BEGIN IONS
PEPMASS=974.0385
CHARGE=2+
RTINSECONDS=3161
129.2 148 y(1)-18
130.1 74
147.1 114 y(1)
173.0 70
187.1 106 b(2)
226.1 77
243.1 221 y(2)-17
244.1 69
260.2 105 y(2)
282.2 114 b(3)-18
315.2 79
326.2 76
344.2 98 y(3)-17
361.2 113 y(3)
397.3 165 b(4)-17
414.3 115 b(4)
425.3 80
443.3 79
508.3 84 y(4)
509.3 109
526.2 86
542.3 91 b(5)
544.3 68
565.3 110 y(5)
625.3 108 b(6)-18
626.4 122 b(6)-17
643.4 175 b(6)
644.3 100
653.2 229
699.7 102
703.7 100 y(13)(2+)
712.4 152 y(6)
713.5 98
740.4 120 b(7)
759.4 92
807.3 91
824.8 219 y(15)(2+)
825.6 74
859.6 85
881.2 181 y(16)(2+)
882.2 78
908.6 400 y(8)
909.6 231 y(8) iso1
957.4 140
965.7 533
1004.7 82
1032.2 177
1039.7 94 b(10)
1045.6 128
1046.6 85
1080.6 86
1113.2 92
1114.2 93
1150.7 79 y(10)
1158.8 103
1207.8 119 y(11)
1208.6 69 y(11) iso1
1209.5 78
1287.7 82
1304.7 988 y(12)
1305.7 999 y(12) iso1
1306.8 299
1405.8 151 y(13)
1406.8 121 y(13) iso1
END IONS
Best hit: VSINQTPGNKPVFGFTIK
Assignment confidence: 99%
PTMs: none | Chemical formula: C90H143N23O25 | Monoisotopic mass: 1946.0625 Da | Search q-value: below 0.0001 | Residues the ladder does not order: V1-S2, N9-K10, P11-V12

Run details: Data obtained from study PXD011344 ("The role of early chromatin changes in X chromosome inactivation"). Sampled organism(s): Mus musculus. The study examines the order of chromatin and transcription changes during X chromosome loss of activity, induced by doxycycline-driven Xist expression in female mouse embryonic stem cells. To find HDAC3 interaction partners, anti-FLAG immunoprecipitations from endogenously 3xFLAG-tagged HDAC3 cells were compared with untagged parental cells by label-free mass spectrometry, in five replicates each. Conditions of this sample: strain: TX1072 female embryonic stem cell line or derived clone; material: embryonic stem cell nuclear extract; extract: anti-FLAG immunoprecipitation, on-bead digest. The enzyme used for digestion was trypsin. Spectra were recorded on Orbitrap Fusion using HCD fragmentation. Expect fragment mass errors of up to 0.5 m/z.